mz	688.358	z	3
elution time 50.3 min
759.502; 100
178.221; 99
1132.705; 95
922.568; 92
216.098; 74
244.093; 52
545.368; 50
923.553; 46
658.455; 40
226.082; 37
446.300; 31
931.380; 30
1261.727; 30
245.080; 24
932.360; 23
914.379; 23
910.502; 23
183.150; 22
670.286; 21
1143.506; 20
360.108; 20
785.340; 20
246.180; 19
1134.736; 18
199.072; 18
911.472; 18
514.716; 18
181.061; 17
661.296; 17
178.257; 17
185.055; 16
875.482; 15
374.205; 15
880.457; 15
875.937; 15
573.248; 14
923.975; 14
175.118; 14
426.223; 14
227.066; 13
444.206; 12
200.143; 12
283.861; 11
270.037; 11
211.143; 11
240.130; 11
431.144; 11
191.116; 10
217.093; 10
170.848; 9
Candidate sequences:
#1 NEDEDAKEPLYTLVTVVK [0.99]
Mods: none | Elemental formula: C91H147N21O33 | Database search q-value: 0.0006 | Measured neutral mass: 2062.052 Da | Residues the ladder does not order: N1-E2, D3-E8, T15-V16, V17-K18
Assignments:
  759.502 y7
  1132.705 y10
  922.568 y8
  216.098 a2
  244.093 b2
  545.368 y5
  658.455 y6
  226.082 b2-H2O
  446.300 y4
  931.380 b8
  245.080 internal ED
  910.502 y16++
  360.108 internal DED
  246.180 y2
  514.716 b9++
  227.066 b2-NH3
  200.143 internal AK
  431.144 internal DEDA

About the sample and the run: The sample is from Pyropia haitanensis. Freeze-dried thalli lysed in SDT buffer, acetone-precipitated, trypsin-digested, desalted; peptides fractionated and analysed by nano-LC (Easy-nLC 1200, PepMap C18) MS/MS on an Orbitrap Fusion Lumos; label-free quantification. Conditions of this sample: material: thalli; treatment: hydrated (control). The digesting enzyme was trypsin. Instrument: Orbitrap Fusion Lumos; fragmentation: HCD.